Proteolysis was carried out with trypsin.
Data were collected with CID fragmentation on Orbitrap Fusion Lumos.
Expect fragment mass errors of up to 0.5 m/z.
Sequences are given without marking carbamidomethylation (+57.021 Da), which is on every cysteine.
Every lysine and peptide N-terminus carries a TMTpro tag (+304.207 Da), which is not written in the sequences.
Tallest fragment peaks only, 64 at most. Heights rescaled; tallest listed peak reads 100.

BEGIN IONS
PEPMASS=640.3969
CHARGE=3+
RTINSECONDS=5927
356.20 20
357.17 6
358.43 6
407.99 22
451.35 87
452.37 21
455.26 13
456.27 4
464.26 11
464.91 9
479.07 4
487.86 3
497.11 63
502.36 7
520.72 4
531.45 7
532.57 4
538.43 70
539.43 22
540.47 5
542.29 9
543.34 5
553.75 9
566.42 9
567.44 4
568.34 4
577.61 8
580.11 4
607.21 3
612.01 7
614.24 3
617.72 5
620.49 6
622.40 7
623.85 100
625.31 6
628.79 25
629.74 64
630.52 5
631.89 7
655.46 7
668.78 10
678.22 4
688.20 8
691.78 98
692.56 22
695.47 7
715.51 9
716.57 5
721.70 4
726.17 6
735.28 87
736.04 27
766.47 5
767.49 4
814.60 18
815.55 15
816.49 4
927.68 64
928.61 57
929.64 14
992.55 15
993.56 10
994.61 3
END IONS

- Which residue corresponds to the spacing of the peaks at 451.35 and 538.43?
  For a gap of 87.08, the match is serine (S), with residue mass 87.03.

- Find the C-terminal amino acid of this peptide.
  K, lysine.

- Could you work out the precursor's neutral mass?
  From (m/z − 1.00728) × 3 we get 1918.169 Da.

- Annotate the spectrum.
  y1 +K at 451.35, y2 +S at 538.43, y4 +EV at 766.47, y6 +PE at 992.55, y6^2 at 497.11, y7^2 +L at 553.75, b4 at 715.51, b5 +V at 814.60, b5^2 at 407.99, b6 +L at 927.68, b6^2 at 464.26, b10^2 at 691.78, b11^2 +S at 735.28, y3-17 at 620.49, y1 isotope at 452.37, y2 isotope at 539.43, b4 isotope at 716.57, y6 isotope at 993.56

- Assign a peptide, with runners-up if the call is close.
  PITVVLPEEVSK
Conf.: 99%

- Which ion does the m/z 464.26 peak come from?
  m/z 464.26 represents b6^2, namely the first 6 residues (PITVVL), charge 2+.

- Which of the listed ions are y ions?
  y1, y2, y4, y6 and y7.

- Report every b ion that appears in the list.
  b4, b5, b6, b10 and b11.

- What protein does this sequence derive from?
  Clusterin (Clu, P05371), residues 412 to 423; the same sequence is also encoded elsewhere (other genes: 1).